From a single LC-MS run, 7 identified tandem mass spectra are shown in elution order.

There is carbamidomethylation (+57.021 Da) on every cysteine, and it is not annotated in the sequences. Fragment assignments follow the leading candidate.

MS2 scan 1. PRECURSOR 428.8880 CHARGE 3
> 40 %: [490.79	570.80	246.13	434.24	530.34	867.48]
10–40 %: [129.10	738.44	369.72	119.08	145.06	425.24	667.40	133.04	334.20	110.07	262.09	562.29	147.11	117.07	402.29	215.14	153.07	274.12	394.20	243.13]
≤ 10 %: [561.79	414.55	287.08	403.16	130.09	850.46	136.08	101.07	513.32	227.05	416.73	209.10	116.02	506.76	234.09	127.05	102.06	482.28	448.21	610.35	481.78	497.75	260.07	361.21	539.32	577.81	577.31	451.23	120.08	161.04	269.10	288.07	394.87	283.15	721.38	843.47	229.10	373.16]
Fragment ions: 147.11 [y1 +K], 402.29 [y3 +RV], 530.34 [y4 +Q], 667.40 [y5 +H], 334.20 [y5 2+], 738.44 [y6 +A], 369.72 [y6 2+], 867.48 [y7 +E], 434.24 [y7 2+], 490.79 [y8 2+ +I], 570.80 [y9 2+ +C], 145.06 [b1 +(+43.01)-T], 129.10 [y1-H2O], 130.09 [y1-NH3], 361.21 [y6-NH3 2+], 850.46 [y7-NH3], 425.24 [y7-H2O 2+], 481.78 [y8-H2O 2+], 482.28 [y8-NH3 2+], 561.79 [y9-H2O 2+], 562.29 [y9-NH3 2+], 287.08 [b2-H2O], 117.07 [a1], 209.10 [internal-AH], 215.14 [internal-IE-CO], 243.13 [internal-IE], 246.13 [internal-CI-CO], 274.12 [internal-CI], 403.16 [internal-CIE], 451.23 [internal-IEAH], 101.07 [imm Q], 102.06 [imm E], 110.07 [imm H], 133.04 [imm C(cam)]
Assignment: (+43.01)-TCIEAHQRVK (99%)

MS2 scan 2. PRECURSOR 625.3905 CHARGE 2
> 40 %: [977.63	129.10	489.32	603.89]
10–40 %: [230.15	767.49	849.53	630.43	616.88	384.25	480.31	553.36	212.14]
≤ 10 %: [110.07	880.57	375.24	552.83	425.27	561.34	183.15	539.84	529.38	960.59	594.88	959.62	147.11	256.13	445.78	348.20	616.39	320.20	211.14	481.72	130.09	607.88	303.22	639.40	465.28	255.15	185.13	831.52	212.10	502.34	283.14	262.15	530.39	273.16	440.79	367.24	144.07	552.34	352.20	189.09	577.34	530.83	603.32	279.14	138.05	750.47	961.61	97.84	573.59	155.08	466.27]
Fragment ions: 147.11 [y1 +K], 303.22 [y2 +R], 529.38 [y4 +II], 630.43 [y5 +T], 767.49 [y6 +H], 384.25 [y6 2+], 880.57 [y7 +I], 440.79 [y7 2+], 977.63 [y8 +P], 489.32 [y8 2+], 553.36 [y9 2+ +K], 273.16 [b2 +(+43.01)-TK], 552.34 [b9 2+], 129.10 [y1-H2O], 130.09 [y1-NH3], 750.47 [y6-NH3], 375.24 [y6-H2O 2+], 959.62 [y8-H2O], 960.59 [y8-NH3], 480.31 [y8-H2O 2+], 255.15 [b2-H2O], 256.13 [b2-NH3], 352.20 [b3-H2O], 465.28 [b4-H2O], 603.32 [b5-NH3], 616.39 [precursor-H2O 2+], 616.88 [precursor-NH3 2+], 183.15 [internal-PI-CO], 211.14 [internal-PI], 348.20 [internal-PIH], 110.07 [imm H]
Assignment: (+43.01)-TKPIHTIIRK (99%)

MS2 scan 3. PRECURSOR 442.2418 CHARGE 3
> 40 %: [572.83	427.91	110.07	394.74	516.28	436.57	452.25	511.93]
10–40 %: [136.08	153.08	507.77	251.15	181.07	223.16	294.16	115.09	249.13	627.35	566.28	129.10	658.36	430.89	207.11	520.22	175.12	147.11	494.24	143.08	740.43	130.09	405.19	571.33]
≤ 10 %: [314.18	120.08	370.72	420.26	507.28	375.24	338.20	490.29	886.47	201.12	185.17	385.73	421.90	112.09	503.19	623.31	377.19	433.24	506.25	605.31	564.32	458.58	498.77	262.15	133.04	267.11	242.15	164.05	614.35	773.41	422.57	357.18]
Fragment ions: 175.12 [y1 +R], 262.15 [y2 +S], 375.24 [y3 +I], 338.20 [y6 2+ +SGR], 394.74 [y7 2+ +L], 452.25 [y8 2+ +D], 516.28 [y9 2+ +Q], 572.83 [y10 2+ +L], 181.07 [b1 +(+43.01)-H], 294.16 [b2 +L], 571.33 [y5-NH3], 658.36 [y6-NH3], 385.73 [y7-H2O 2+], 886.47 [y8-NH3], 507.28 [y9-H2O 2+], 507.77 [y9-NH3 2+], 405.19 [b3-NH3], 520.22 [b4-NH3], 153.08 [a1], 436.57 [precursor-NH3 3+], 201.12 [internal-LS], 242.15 [internal-LQ], 357.18 [internal-LQD], 110.07 [imm H], 112.09 [imm R-NH3]
Assignment: (+43.01)-HLQDLSGRISR (99%)

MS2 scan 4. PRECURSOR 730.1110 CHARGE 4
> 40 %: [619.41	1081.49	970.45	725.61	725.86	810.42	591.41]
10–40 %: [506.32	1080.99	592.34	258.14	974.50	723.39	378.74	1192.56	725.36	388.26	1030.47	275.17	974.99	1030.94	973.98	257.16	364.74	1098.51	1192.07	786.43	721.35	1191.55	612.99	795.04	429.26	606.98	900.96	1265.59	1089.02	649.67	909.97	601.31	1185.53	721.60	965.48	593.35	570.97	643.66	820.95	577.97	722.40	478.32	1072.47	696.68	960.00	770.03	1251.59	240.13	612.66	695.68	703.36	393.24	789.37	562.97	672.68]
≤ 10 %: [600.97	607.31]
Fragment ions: 275.17 [y2 +QK], 388.26 [y3 +I], 592.34 [y5 +GF], 723.39 [y6 +M], 810.42 [y7 +S], 970.45 [y8 +C], 1098.51 [y9 +Q], 1185.53 [y10 +S], 1030.47 [y17 2+], 1080.99 [y18 2+ +T], 393.24 [b3 +RHV], 506.32 [b4 +L], 619.41 [b5 +I], 378.74 [b6 2+ +H], 429.26 [b7 2+ +T], 722.40 [b12 2+], 786.43 [b13 2+ +Q], 577.97 [b14 3+ +C], 909.97 [b15 2+ +S], 606.98 [b15 3+], 973.98 [b16 2+ +Q], 649.67 [b16 3+], 1191.55 [b20 2+], 257.16 [y2-H2O], 258.14 [y2-NH3], 1081.49 [y9-NH3], 1072.47 [y18-NH3 2+], 900.96 [b15-H2O 2+], 965.48 [b16-NH3 2+], 1089.02 [b18-NH3 2+], 478.32 [a4], 591.41 [a5], 725.36 [precursor-H2O 4+], 725.61 [precursor-NH3 4+], 725.86 [precursor-NH3 4+ iso1]
Assignment: RHVLIHTGERPFQCSQCSMGFIQK via the M+1 peak (90%)

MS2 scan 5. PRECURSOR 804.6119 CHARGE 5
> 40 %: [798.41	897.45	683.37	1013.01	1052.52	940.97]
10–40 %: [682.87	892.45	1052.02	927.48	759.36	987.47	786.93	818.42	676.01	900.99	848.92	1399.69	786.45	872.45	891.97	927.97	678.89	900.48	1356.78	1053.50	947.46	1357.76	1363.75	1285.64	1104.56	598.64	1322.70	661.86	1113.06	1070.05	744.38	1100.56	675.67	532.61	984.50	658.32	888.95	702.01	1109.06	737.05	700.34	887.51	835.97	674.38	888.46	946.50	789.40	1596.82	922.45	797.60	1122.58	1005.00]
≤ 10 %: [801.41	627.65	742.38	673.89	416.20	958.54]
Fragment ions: 658.32 [y6], 759.36 [y7 +T], 872.45 [y8 +L], 987.47 [y9 +D], 1100.56 [y10 +L], 1285.64 [y13 +GGA], 1399.69 [y14 +N], 700.34 [y14 2+], 798.41 [y16 2+ +PV], 532.61 [y16 3+], 848.92 [y17 2+ +T], 897.45 [y18 2+ +P], 598.64 [y18 3+], 940.97 [y19 2+ +S], 627.65 [y19 3+], 1322.70 [b12], 661.86 [b12 2+], 818.42 [b15 2+ +PSE], 891.97 [b16 2+ +F], 927.48 [b17 2+ +A], 984.50 [b18 2+ +N], 1013.01 [b19 2+ +G], 675.67 [b19 3+], 1113.06 [b21 2+ +LS], 742.38 [b21 3+], 789.40 [y16-H2O 2+], 888.46 [y18-H2O 2+], 888.95 [y18-NH3 2+], 1104.56 [b21-NH3 2+], 676.01 [b19 3+ iso1]
Assignment: SPSIEEKPQRAVPSEFANGLSPTPVNGGALDLTSSHAEK via the M+1 peak (90%)

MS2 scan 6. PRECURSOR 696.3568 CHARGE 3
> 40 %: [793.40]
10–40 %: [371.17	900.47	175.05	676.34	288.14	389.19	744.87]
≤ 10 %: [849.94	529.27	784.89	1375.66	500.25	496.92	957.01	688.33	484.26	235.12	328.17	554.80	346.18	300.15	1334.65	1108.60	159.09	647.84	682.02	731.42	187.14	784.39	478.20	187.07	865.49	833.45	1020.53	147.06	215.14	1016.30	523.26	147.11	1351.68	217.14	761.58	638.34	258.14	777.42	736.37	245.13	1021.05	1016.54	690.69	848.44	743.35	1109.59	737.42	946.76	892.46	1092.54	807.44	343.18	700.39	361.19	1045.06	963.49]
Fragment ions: 1108.60 [y8], 554.80 [y8 2+], 647.84 [y10 2+ +AD], 1351.68 [y11 +G], 676.34 [y11 2+], 744.87 [y12 2+ +H], 849.94 [y14 2+ +LP], 900.47 [y15 2+ +T], 957.01 [y16 2+ +L], 638.34 [y16 3+], 175.05 [b1 +(+43.01)-M], 288.14 [b2 +L], 389.19 [b3 +T], 736.37 [b6 +LPH], 793.40 [b7 +G], 700.39 [y5-NH3], 1334.65 [y11-NH3], 784.39 [y13-H2O 2+], 784.89 [y13-NH3 2+], 371.17 [b3-H2O], 484.26 [b4-H2O], 147.06 [a1], 361.19 [a3], 690.69 [precursor-NH3 3+], 187.07 [internal-AD], 187.14 [internal-LT-CO], 215.14 [internal-LT], 235.12 [internal-PH], 478.20 [internal-PHGAD]
Assignment: (+43.01)-MLTLPHGADEVYILRCR (90%)

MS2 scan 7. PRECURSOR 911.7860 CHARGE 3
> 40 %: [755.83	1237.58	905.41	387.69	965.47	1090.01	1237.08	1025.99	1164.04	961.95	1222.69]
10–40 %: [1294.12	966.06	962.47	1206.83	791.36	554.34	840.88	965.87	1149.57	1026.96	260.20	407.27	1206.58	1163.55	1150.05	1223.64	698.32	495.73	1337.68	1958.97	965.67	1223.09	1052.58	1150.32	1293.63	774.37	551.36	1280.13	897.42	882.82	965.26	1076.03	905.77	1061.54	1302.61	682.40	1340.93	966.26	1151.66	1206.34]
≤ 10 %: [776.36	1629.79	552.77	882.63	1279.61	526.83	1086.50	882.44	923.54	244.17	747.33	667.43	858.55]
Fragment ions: 260.20 [y2 +IK], 407.27 [y3 +F], 554.34 [y4 +F], 682.40 [y5 +Q], 923.54 [y7 +LQ], 1052.58 [y8 +E], 1151.66 [y9 +V], 1222.69 [y10 +A], 1629.79 [y13 +YED], 1958.97 [y16 +SEI], 1223.09 [y20 2+], 774.37 [b6], 387.69 [b6 2+], 495.73 [b8 2+ +SE], 698.32 [b11 2+ +IYE], 755.83 [b12 2+ +D], 791.36 [b13 2+ +A], 840.88 [b14 2+ +V], 905.41 [b15 2+ +E], 961.95 [b16 2+ +L], 1025.99 [b17 2+ +Q], 1090.01 [b18 2+ +Q], 1163.55 [b19 2+ +F], 1237.08 [b20 2+ +F], 1293.63 [b21 2+ +I], 1279.61 [y21-H2O 2+], 1280.13 [y21-NH3 2+], 1086.50 [b9-NH3], 747.33 [b12-NH3 2+], 905.77 [precursor-NH3 3+], 1164.04 [b19 2+ iso1], 1237.58 [b20 2+ iso1], 1294.12 [b21 2+ iso1]
Assignment: RMNRTDSEIYEDAVELQQFFIK via the M+1 peak (90%)

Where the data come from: Taxonomy: Homo sapiens. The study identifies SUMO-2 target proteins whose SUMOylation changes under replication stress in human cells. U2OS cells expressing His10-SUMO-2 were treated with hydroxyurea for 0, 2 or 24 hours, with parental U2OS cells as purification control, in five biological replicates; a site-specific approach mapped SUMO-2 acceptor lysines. The sample: strain: U2OS; treatment: hydroxyurea; time: 24 h; extract: His10-SUMO-2 conjugate purification (denaturing). The digesting enzyme was trypsin. Fragmentation was carried out by HCD.